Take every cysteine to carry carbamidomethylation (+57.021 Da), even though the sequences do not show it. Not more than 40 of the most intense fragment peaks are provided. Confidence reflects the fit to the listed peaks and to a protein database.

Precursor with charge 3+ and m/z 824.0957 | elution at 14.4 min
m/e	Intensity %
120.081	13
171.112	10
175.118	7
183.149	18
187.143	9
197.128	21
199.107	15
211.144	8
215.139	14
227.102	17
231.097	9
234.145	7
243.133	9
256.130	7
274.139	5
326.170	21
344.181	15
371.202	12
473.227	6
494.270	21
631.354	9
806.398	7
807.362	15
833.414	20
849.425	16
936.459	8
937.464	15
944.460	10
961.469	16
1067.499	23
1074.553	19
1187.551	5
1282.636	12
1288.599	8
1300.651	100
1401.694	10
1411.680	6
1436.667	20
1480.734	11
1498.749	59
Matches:
* ITELESVSLPTPEIQSDFLHSK: 0.99
Matched intensity: 74% | Bonds covered: 11 of 21 | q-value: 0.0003 | Measured neutral mass: 2469.265 Da | Order taken from the database: I1-T2, L4-L9, P12-E13, S16-D17, F18-L19, S21-K22
Peaks accounted for:
120.08,imm F
171.11,internal PT-CO
183.15,internal LP-CO
187.14,a2
197.13,b2-H2O
199.11,internal PT
211.14,internal LP
215.14,b2
227.10,internal PE
231.10,internal TE
234.15,y2
243.13,internal EL
256.13,internal SVS-H2O
274.14,internal SVS
326.17,b3-H2O
344.18,b3
371.20,y3
631.35,y5
833.41,y7
961.47,y8
1074.55,y9
1282.64,y11-H2O
1300.65,y11
1401.69,y12
1480.73,y13-H2O
1498.75,y13

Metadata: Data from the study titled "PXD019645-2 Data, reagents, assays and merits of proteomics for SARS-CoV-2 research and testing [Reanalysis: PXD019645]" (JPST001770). Cleavage enzyme: trypsin. Instrument of acquisition: Orbitrap Fusion Lumos.